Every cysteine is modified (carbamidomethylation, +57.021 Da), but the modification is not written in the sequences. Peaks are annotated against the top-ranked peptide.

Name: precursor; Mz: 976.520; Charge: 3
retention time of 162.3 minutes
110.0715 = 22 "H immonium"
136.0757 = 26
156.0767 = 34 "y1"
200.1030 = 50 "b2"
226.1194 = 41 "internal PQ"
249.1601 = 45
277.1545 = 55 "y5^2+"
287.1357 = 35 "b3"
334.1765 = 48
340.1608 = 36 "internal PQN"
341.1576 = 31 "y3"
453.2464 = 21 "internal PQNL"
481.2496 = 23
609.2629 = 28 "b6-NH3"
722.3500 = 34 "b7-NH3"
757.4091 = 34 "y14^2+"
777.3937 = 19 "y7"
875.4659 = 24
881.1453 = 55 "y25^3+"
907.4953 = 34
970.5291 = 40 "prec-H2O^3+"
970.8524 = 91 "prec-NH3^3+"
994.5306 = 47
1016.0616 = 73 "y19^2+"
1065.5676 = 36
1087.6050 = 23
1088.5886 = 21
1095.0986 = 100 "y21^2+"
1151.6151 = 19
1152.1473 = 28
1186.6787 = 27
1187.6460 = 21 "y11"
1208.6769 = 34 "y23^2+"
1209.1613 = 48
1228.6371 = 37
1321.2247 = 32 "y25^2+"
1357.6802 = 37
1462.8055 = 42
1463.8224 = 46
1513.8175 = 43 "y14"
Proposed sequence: QASPQNLGTPGLLHPQTSPLLHSLVGQH [probable]
Monoisotopic mass: 2926.5413 Da
Observed mass: 2926.538 Da

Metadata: Sample species: Homo sapiens. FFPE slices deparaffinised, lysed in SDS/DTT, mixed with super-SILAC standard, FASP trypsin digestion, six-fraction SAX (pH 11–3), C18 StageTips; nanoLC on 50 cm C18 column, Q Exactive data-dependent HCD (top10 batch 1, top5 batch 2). Conditions of this sample: material: formalin-fixed paraffin-embedded tumor tissue; clinical group: diffuse large B-cell lymphoma; mixed: patient tumor and super-SILAC cell line standard; extract: tryptic peptides, strong anion exchange fractionation. Ions fragmented via HCD.